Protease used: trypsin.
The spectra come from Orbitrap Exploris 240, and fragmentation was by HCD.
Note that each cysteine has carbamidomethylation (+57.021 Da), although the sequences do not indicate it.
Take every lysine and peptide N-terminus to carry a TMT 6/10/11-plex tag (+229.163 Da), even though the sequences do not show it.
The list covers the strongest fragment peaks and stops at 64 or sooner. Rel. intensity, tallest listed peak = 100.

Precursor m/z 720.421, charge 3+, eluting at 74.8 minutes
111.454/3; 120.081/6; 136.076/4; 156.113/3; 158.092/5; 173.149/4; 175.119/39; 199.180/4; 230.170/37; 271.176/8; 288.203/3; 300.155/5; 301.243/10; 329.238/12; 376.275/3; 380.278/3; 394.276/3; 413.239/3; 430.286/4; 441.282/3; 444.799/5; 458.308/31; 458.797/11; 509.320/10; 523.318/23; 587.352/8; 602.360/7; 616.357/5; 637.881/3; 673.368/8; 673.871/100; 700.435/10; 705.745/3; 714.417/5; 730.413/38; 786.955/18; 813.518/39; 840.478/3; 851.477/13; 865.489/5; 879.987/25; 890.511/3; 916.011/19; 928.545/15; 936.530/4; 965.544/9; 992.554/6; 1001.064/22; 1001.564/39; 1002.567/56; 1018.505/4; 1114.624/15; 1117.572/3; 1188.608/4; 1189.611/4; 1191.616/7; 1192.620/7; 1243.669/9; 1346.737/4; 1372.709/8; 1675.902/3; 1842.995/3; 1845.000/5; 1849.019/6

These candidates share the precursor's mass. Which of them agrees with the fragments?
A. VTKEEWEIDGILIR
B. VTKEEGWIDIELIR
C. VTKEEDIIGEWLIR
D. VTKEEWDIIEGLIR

Candidate D: VTKEEWDIIEGLIR. Matched fragment ions of the b and y series: 16 for A, 14 for B, 15 for C and 25 for D.

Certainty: 99%
Ion assignments:
158.092  y1-NH3
175.119  y1
230.170  whole tag
271.176  y2-NH3
288.203  y2
300.155  internal IEG
301.243  a1
329.238  b1
394.276  b3++
413.239  internal IIEG
430.286  b2
441.282  y4-NH3
458.308  y4
458.797  b4++
523.318  b5++
587.352  y5
616.357  b6++
673.871  b7++
700.435  y6
714.417  precursor-H2O+++
730.413  b8++
786.955  b9++
813.518  y7
851.477  b10++
865.489  y12++
879.987  b11++
916.011  y13++
928.545  y8
936.530  b12++
1114.624  y9
1243.669  y10
1346.737  b7
1372.709  y11